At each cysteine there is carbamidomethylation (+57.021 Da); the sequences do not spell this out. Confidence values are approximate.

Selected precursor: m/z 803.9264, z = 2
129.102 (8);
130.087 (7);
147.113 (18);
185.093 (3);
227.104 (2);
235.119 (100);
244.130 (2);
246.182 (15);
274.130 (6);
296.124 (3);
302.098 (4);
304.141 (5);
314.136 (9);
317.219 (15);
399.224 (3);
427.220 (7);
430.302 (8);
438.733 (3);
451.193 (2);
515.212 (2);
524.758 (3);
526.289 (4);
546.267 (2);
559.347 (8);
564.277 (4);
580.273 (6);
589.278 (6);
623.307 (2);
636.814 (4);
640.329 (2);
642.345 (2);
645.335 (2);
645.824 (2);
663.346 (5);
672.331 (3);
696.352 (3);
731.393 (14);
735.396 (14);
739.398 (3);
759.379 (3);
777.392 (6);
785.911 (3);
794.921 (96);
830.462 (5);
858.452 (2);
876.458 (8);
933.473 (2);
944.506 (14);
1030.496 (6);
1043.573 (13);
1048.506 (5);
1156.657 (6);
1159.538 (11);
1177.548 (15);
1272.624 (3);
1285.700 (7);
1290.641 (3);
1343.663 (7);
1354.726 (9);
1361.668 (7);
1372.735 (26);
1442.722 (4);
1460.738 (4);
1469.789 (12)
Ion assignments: 147.113 is y1 | 246.182 is y2 | 317.219 is y3 | 430.302 is y4 | 559.347 is y5 | 731.393 is y7 | 830.462 is y8 | 944.506 is y9 | 1043.573 is y10 | 1156.657 is y11 | 1285.700 is y12 | 1372.735 is y13 | 1469.789 is y14 | 735.396 is y14(2+) | 235.119 is b2 | 451.193 is b4 | 564.277 is b5 | 663.346 is b6 | 777.392 is b7 | 876.458 is b8 | 438.733 is b8(2+) | 933.473 is b9 | 1048.506 is b10 | 524.758 is b10(2+) | 1177.548 is b11 | 589.278 is b11(2+) | 1290.641 is b12 | 645.824 is b12(2+) | 1361.668 is b13 | 1460.738 is b14 | 129.102 is y1-H2O | 130.087 is y1-NH3 | 1354.726 is y13-H2O | 304.141 is b3-H2O | 546.267 is b5-H2O | 645.335 is b6-H2O | 759.379 is b7-H2O | 858.452 is b8-H2O | 1030.496 is b10-H2O | 1159.538 is b11-H2O | 580.273 is b11-H2O(2+) | 1272.624 is b12-H2O | 636.814 is b12-H2O(2+) | 1343.663 is b13-H2O | 672.331 is b13-H2O(2+) | 1442.722 is b14-H2O | 794.921 is precursor-H2O(2+) | 185.093 is PS internal | 296.124 is PSE-H2O internal | 302.098 is GDE internal | 314.136 is PSE internal | 427.220 is PSEI internal | 526.289 is PSEIV internal | 640.329 is PSEIVN internal
Call: HPSEIVNVGDEIAVK (99%)
Modifications: none
Formula: C70H115N19O24
Precursor error: +1.3 ppm
Bond coverage: 14 of 14

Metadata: Species: Photorhabdus laumondii. Enzyme: trypsin. Instrument for these spectra: Q Exactive.